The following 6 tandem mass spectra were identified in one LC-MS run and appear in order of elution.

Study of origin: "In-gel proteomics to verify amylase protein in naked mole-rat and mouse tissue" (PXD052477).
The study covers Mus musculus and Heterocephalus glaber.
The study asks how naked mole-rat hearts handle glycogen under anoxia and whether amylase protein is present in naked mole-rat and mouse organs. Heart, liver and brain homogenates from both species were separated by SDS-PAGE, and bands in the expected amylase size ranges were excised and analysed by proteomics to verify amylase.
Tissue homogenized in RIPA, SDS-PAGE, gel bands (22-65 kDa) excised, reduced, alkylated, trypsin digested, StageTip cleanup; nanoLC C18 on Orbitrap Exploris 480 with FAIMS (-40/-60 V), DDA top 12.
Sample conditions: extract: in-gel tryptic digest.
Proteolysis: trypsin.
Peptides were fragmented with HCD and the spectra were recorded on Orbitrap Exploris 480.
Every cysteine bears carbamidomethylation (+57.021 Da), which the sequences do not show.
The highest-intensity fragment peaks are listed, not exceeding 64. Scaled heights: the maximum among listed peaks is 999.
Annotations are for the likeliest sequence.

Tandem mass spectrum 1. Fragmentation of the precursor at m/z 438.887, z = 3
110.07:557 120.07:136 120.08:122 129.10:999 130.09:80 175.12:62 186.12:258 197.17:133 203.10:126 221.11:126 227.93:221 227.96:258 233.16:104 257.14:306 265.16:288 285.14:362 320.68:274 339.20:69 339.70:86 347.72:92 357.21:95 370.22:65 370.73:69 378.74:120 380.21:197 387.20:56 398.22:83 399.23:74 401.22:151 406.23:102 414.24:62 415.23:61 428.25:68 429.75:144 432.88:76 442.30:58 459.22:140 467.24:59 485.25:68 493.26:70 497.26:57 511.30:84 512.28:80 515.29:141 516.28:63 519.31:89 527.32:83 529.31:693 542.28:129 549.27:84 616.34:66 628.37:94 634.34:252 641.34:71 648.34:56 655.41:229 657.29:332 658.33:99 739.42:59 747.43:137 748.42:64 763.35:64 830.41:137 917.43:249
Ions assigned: 529.31 -> y(4), 265.16 -> y(4)++, 387.20 -> y(6)++ +DE, 830.41 -> y(7) +G, 917.43 -> y(8) +S, 459.22 -> y(8)++, 285.14 -> b(2) +HF, 398.22 -> b(3) +L, 485.25 -> b(4) +S, 542.28 -> b(5) +G, 657.29 -> b(6) +D, 129.10 -> y(1)-H2O, 130.09 -> y(1)-NH3, 415.23 -> y(3)-NH3, 511.30 -> y(4)-H2O, 512.28 -> y(4)-NH3, 641.34 -> y(5)-NH3, 320.68 -> y(5)-H2O++, 380.21 -> b(3)-H2O, 467.24 -> b(4)-H2O, 257.14 -> a(2), 370.22 -> a(3), 432.88 -> precursor-H2O+++, 110.07 -> immonium H, 120.08 -> immonium F
Putative peptide: HFLSGDEPREK
Confidence in the match: 99%
PTMs: none | Share of listed intensity explained: 56% | Residues whose order the peaks leave open: H1-F2, P8-K11

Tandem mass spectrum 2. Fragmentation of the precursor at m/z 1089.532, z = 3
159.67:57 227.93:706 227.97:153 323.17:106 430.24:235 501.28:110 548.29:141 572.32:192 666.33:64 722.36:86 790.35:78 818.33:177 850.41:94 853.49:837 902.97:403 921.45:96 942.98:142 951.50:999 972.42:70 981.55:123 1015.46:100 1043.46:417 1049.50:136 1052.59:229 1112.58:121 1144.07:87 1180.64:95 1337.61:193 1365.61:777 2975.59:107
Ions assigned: 430.24 -> y(4), 501.28 -> y(5) +A, 572.32 -> y(6) +A, 853.49 -> y(9) +PAL, 981.55 -> y(10) +Q, 1052.59 -> y(11) +A, 1180.64 -> y(12) +Q, 902.97 -> y(18)++, 951.50 -> y(19)++ +P, 1112.58 -> y(22)++ +PPQ, 818.33 -> b(7), 1043.46 -> b(10) +PGA, 1365.61 -> b(13) +PPQ, 942.98 -> y(19)-NH3++, 1337.61 -> a(13), 323.17 -> int. PPQ, 548.29 -> int. PGAPPQ
Putative peptide: YSEATEHPGAPPQPPPSSQQQAQPALAAPSAR
Confidence in the match: 90%
PTMs: none | Share of listed intensity explained: 74% | Residues whose order the peaks leave open: Y1-H7, P8-A10, P11-Q13, P15-Q20, P24-L26, P29-R32

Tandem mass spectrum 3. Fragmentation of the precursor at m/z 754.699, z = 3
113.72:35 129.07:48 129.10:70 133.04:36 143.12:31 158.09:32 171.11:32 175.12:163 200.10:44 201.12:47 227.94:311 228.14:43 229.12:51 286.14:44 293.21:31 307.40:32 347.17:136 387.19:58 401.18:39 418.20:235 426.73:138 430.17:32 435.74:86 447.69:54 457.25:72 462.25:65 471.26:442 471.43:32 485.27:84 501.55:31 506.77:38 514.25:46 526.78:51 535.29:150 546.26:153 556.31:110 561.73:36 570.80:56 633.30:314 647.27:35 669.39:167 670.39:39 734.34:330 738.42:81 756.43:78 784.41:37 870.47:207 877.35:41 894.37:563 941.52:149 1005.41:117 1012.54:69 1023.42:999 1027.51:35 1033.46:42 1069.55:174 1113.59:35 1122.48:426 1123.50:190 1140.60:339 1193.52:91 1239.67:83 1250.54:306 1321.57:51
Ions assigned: 175.12 -> y(1) +R, 347.17 -> y(3) +GD, 418.20 -> y(4) +A, 546.26 -> y(5) +Q, 633.30 -> y(6) +S, 734.34 -> y(7) +T, 894.37 -> y(8) +C, 447.69 -> y(8)++, 1023.42 -> y(9) +E, 1122.48 -> y(10) +V, 1193.52 -> y(11) +A, 1250.54 -> y(12) +G, 1321.57 -> y(13) +A, 485.27 -> b(5), 556.31 -> b(6) +A, 669.39 -> b(7) +L, 756.43 -> b(8) +S, 870.47 -> b(9) +N, 435.74 -> b(9)++, 941.52 -> b(10) +A, 471.26 -> b(10)++, 1012.54 -> b(11) +A, 506.77 -> b(11)++, 1069.55 -> b(12) +G, 535.29 -> b(12)++, 1140.60 -> b(13) +A, 570.80 -> b(13)++, 1239.67 -> b(14) +V, 158.09 -> y(1)-NH3, 401.18 -> y(4)-NH3, 877.35 -> y(8)-NH3, 1005.41 -> y(9)-H2O, 738.42 -> b(8)-H2O, 426.73 -> b(9)-H2O++, 462.25 -> b(10)-H2O++, 526.78 -> b(12)-NH3++, 129.07 -> int. GA, 143.12 -> int. AV-CO, 171.11 -> int. AV, 200.10 -> int. QA, 201.12 -> int. LS, 228.14 -> int. GAV, 229.12 -> int. VE, 286.14 -> int. VEG, 133.04 -> immonium C(cam)
Putative peptide: KVEGAALSNAAGAVECTSQAGDR
Confidence in the match: 99%
PTMs: only the fixed ones | Share of listed intensity explained: 85% | Residues whose order the peaks leave open: K1-A5, G21-D22

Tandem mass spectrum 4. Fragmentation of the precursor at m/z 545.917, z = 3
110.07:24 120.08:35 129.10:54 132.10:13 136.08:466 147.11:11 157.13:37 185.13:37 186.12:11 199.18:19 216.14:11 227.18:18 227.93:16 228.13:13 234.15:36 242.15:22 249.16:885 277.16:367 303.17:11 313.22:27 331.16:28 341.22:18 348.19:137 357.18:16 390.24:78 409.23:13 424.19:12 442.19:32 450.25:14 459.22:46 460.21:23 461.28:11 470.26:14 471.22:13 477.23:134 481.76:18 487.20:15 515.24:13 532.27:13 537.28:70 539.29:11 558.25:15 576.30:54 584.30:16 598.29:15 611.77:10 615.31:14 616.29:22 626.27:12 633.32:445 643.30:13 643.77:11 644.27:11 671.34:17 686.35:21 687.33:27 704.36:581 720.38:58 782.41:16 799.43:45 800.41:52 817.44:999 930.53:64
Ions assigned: 132.10 -> y(1) +L, 515.24 -> b(4), 643.30 -> b(5) +Q, 643.77 -> b(10)++, 185.13 -> y(2)-H2O, 120.08 -> b(2)-H2O++, 626.27 -> b(5)-NH3, 615.31 -> a(5), 110.07 -> immonium H, 644.27 -> b(10)++ M+1
Putative peptide: KQEEQM(+15.99)ETEHFAL
Confidence in the match: 90%
PTMs: oxidation on M6 | Share of listed intensity explained: 3% | Residues whose order the peaks leave open: K1-E4, M6-H10, F11-A12

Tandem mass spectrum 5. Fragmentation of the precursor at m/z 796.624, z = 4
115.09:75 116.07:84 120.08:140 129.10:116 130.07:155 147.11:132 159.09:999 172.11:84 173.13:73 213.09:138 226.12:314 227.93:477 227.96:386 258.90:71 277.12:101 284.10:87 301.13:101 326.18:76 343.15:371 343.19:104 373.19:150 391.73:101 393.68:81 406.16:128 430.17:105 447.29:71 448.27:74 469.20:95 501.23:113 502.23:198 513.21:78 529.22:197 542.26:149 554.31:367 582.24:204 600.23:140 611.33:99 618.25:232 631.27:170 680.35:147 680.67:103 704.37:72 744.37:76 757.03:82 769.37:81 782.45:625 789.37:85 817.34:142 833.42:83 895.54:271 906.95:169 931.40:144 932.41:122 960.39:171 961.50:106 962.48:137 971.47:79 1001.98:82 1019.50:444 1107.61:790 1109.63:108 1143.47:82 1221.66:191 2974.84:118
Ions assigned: 147.11 -> y(1) +K, 447.29 -> y(4) +TAK, 782.45 -> y(7) +PHT, 391.73 -> y(7)++, 895.54 -> y(8) +L, 448.27 -> y(8)++, 1107.61 -> y(10) +PD, 554.31 -> y(10)++, 1221.66 -> y(11) +N, 611.33 -> y(11)++, 704.37 -> y(12)++ +W, 833.42 -> y(14)++ +EE, 906.95 -> y(15)++ +F, 1019.50 -> y(17)++ +PQ, 618.25 -> b(7), 960.39 -> b(10) +PMN, 129.10 -> y(1)-H2O, 469.20 -> b(6)-H2O, 213.09 -> int. PD, 226.12 -> int. PQ, 277.12 -> int. FE, 301.13 -> int. NW, 373.19 -> int. PQF, 406.16 -> int. FEE, 430.17 -> int. EWN, 502.23 -> int. PQFE, 513.21 -> int. WNPD, 529.22 -> int. PMNW, 631.27 -> int. PQFEE, 120.08 -> immonium F, 159.09 -> immonium W
Putative peptide: STSGPGMPMNWPQFEEWNPDLPHTTAKK
Confidence in the match: 90%
PTMs: none | Share of listed intensity explained: 61% | Residues whose order the peaks leave open: S1-M7, P8-N10, P12-Q13, P19-D20, P22-T24, T25-K27

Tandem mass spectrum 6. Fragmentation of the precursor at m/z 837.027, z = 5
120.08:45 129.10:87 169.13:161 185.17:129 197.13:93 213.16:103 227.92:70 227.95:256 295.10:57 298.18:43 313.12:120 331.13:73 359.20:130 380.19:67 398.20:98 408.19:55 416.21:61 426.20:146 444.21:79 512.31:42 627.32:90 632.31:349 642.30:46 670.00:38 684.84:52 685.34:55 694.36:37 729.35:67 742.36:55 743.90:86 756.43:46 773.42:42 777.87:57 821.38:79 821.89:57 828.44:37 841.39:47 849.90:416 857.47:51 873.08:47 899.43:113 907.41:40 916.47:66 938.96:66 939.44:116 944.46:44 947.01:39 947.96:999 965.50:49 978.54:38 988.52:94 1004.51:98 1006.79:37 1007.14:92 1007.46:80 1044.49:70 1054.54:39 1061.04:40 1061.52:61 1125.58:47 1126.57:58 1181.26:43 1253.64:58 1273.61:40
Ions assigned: 773.42 -> y(6), 988.52 -> y(8) +SQ, 1125.58 -> y(9) +H, 1253.64 -> y(11) +GA, 627.32 -> y(11)++, 684.84 -> y(12)++ +D, 742.36 -> y(13)++ +D, 777.87 -> y(14)++ +A, 821.38 -> y(15)++ +S, 849.90 -> y(16)++ +G, 899.43 -> y(17)++ +V, 947.96 -> y(18)++ +P, 632.31 -> y(18)+++, 1004.51 -> y(19)++ +L, 670.00 -> y(19)+++, 1061.04 -> y(20)++ +L, 1126.57 -> y(21)++ +M, 1181.26 -> y(33)+++, 331.13 -> b(4), 444.21 -> b(5) +I, 965.50 -> b(19)++, 841.39 -> y(16)-NH3++, 938.96 -> y(18)-H2O++, 939.44 -> y(18)-NH3++, 313.12 -> b(4)-H2O, 426.20 -> b(5)-H2O, 416.21 -> a(5), 169.13 -> int. PV-CO, 197.13 -> int. PV, 298.18 -> int. SIP, 512.31 -> int. PVTLT, 120.08 -> immonium F, 685.34 -> y(12)++ M+1
Putative peptide: EGGSIPVTLTFQEATGKNVMLLPVGSADDGAHSQNEKLNR
Confidence in the match: 90%
PTMs: none | Share of listed intensity explained: 64% | Residues whose order the peaks leave open: E1-S4, P6-V7, T8-V19, G30-A31, S33-Q34, N35-R40